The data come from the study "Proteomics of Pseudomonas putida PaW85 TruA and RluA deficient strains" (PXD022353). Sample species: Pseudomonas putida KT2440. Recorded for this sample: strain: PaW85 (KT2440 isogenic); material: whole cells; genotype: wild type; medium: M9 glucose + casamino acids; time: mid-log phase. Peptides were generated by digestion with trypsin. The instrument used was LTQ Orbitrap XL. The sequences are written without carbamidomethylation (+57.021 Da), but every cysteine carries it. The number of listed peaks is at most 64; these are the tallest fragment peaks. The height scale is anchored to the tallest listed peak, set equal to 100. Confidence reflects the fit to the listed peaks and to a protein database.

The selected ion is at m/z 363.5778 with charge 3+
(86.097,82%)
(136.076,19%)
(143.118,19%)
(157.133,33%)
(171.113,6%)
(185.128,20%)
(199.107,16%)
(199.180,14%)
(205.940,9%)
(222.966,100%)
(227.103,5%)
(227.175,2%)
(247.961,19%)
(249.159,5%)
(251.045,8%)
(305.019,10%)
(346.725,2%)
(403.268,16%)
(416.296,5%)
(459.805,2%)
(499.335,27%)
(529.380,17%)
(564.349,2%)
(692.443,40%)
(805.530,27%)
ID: VAILYLLRK
Probability: 99%
Modifications: none
Theoretical neutral mass: 1087.7118 Da
Precursor mass error: -0.2 ppm
Matched intensity: 60%
Cleavages seen: 5 of 8
Protein match: HTH-type transcriptional repressor NicR (nicR, Q88FY0)
Organism: Pseudomonas putida
Neutral mass: 1087.712 Da
Order not fixed by the main ion series: V1-A2, L7-K9
Marked peaks: 416.296 (y3), 529.380 (y4), 692.443 (y5), 346.725 (y5^2+), 805.530 (y6), 403.268 (y6^2+), 459.805 (y7^2+), 171.113 (b2), 143.118 (a2), 157.133 (int AI-28), 185.128 (int AI), 199.180 (int IL-28), 227.175 (int IL), 86.097 (L/I immonium), 136.076 (Y immonium)